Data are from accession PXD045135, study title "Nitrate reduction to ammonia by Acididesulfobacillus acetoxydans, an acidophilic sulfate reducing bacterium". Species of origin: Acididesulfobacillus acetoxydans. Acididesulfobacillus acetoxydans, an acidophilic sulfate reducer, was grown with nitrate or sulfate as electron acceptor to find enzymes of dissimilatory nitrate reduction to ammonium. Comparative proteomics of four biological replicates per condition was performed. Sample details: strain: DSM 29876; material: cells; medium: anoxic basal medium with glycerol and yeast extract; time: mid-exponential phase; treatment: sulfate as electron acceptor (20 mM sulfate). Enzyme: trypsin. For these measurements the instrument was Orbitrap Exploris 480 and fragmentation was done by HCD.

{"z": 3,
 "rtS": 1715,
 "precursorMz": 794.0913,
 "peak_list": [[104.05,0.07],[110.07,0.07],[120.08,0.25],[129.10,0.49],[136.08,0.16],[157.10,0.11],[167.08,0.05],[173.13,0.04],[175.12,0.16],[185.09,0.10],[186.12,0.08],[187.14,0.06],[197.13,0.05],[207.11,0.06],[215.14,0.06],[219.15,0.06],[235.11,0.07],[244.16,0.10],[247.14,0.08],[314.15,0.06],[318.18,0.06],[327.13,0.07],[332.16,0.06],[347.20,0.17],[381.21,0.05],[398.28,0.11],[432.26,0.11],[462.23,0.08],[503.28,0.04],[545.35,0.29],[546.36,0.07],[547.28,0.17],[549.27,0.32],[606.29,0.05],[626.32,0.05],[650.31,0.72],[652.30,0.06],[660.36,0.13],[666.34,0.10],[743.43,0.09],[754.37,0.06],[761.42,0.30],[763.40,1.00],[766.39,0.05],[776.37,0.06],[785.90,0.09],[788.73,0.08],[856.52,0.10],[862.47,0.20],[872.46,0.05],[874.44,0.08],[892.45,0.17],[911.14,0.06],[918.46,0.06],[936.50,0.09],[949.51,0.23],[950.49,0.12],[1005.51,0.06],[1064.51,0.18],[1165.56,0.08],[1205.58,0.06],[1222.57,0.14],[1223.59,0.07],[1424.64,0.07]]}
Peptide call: GLKVFPTLTGGSGTDSVLTSDTAR, confident, 99%
Monoisotopic mass: 2379.2282 Da; Error: +10.0 ppm; Explained intensity: 53%; Bond coverage: 15 of 23; Taxon: Acididesulfobacillus acetoxydans; Measured neutral mass: 2379.252 Da
Identified fragments: 763.40 y(7) | 650.31 y(6) | 549.27 y(5) | 545.35 b(5) | 120.08 imm(F) | 949.51 y(9) | 862.47 y(8) | 1064.51 y(10) | 347.20 y(3) | 175.12 y(1) | 1222.57 y(12) | 398.28 b(4) | 856.52 b(8) | 743.43 b(7) | 462.23 y(4) | 247.14 int. VF | 1165.56 y(11) | 219.15 int. VF-CO | 1205.58 y(12)-NH3 | 187.14 int. TL-CO | 215.14 int. TL | 918.46 y(19) 2+